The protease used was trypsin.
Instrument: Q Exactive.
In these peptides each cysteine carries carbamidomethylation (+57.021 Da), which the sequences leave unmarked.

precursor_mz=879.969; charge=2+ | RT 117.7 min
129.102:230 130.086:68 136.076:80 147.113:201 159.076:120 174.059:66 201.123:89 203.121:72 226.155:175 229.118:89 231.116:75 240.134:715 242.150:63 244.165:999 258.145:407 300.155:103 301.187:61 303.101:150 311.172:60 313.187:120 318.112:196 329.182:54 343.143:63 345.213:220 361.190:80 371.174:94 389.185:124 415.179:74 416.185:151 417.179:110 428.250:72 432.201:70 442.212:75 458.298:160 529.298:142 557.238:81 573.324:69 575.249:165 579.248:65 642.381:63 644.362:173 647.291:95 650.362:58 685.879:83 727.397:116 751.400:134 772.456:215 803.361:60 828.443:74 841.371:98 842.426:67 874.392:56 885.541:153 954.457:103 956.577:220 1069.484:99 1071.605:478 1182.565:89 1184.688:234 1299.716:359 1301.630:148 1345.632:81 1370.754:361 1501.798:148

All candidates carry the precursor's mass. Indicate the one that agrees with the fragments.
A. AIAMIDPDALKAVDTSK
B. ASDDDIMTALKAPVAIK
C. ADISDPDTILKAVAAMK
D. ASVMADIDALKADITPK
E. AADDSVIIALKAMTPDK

Answer: D

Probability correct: 0.99
Peak annotations: 129.102 is y1-H2O; 130.086 is y1-NH3; 147.113 is y1; 159.076 is b2; 201.123 is internal DI-CO; 203.121 is internal VM-CO; 226.155 is y2-H2O; 229.118 is internal DI; 231.116 is internal VM; 240.134 is b3-H2O; 244.165 is y2; 258.145 is b3; 300.155 is internal ADI; 318.112 is internal MAD; 345.213 is y3; 361.190 is a4; 371.174 is b4-H2O; 389.185 is b4; 415.179 is internal ADID; 417.179 is internal VMAD; 428.250 is internal DALK; 442.212 is b5-H2O; 458.298 is y4; 557.238 is b6-H2O; 573.324 is y5; 575.249 is b6; 644.362 is y6; 650.362 is y12^2; 685.879 is y13^2; 751.400 is y14^2; 772.456 is y7; 803.361 is b8; 874.392 is b9; 885.541 is y8; 956.577 is y9; 1071.605 is y10; 1184.688 is y11; 1299.716 is y12; 1301.630 is b13; 1370.754 is y13; 1501.798 is y14